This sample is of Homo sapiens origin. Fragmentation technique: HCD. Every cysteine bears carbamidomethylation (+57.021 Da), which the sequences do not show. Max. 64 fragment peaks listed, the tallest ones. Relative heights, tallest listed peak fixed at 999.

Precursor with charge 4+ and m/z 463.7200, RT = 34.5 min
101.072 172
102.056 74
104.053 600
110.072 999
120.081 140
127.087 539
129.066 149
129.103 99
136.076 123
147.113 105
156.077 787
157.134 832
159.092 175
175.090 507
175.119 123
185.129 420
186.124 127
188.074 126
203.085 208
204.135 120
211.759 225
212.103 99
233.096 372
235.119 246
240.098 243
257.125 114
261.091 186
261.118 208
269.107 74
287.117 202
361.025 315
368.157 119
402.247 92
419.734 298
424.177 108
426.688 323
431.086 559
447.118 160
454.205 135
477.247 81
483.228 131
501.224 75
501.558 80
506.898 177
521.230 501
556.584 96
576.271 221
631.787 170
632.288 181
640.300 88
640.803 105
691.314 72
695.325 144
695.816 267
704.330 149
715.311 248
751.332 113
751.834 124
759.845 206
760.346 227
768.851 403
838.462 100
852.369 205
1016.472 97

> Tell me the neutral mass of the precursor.
1850.851 Da, calculated as (m/z − 1.00728) × 4.

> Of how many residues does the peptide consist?
15 residues long.

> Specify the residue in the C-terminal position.
Histidine, i.e. H.

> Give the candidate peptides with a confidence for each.
LAMEQQWLHGHPHMH (confidence 99%)

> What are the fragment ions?
101.072 immonium Q | 102.056 immonium E | 104.053 immonium M | 110.072 immonium H | 156.077 y1 | 157.134 a2 | 159.092 immonium W | 175.090 internal-AM-CO | 185.129 b2 | 203.085 internal-AM | 233.096 internal-ME-CO | 235.119 internal-HP | 257.125 internal-QQ | 261.091 internal-ME | 261.118 y4^2+ | 269.107 y2-H2O | 287.117 y2 | 424.177 y3 | 426.688 y7^2+ | 483.228 y8^2+ | 521.230 y4 | 556.584 y13^3+ | 576.271 y9^2+ | 631.787 y10-NH3^2+ | 632.288 y10-NH3^2+ 13C | 640.300 y10^2+ | 640.803 y10^2+ 13C | 695.816 y11-NH3^2+ | 704.330 y11^2+ | 715.311 y6 | 759.845 y12-H2O^2+ | 760.346 y12-H2O^2+ 13C | 768.851 y12^2+ | 852.369 y7

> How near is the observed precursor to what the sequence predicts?
The mass error is +2.8 ppm, as the calculated m/z is 463.7187.